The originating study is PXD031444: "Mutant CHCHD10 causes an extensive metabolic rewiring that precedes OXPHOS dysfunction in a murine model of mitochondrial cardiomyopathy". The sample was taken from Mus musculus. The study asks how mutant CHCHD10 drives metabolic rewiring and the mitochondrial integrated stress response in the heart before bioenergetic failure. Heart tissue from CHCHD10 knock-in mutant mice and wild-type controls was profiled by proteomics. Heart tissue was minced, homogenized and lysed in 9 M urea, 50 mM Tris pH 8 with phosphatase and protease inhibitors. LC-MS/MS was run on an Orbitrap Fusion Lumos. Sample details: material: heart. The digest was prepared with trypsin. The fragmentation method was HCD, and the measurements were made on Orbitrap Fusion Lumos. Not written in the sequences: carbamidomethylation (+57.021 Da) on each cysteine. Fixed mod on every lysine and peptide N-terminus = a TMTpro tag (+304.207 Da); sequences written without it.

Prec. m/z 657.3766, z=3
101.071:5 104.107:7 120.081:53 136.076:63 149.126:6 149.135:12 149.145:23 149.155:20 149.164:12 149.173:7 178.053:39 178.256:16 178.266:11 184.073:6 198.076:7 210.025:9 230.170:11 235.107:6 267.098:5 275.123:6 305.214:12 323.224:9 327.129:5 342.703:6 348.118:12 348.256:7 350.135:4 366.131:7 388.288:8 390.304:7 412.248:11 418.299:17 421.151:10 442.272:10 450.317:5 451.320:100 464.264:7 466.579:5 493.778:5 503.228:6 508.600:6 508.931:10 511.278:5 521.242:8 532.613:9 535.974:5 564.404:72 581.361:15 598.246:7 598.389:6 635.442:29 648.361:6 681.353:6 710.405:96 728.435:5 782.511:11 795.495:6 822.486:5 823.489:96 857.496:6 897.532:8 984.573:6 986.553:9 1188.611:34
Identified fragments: imm F = 120.081, imm Y = 136.076, intact tag = 305.214, internal YSD-H2O = 348.118, internal SDF = 350.135, internal YSD = 366.131, a1 = 390.304, b1 = 418.299, y1 = 451.320, y2 = 564.404, b2 = 581.361, y3 = 635.442, b3 = 710.405, y4 = 782.511, a4 = 795.495, b4 = 823.489, y5 = 897.532, y6 = 984.573, b5 = 986.553, b7 = 1188.611
What it could be:
* IYEIYSDFALK (firm)
Modified residues: only the fixed ones; Monoisotopic mass: 1969.1058 Da; Precursor error: +1.1 ppm; Explained intensity: 63%; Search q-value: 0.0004; From protein: Trafficking protein particle complex subunit 4 (Trappc4, Q9ES56); Protein's organism: Mus musculus; Neutral mass: 1969.108 Da; Order not fixed by the main ion series: none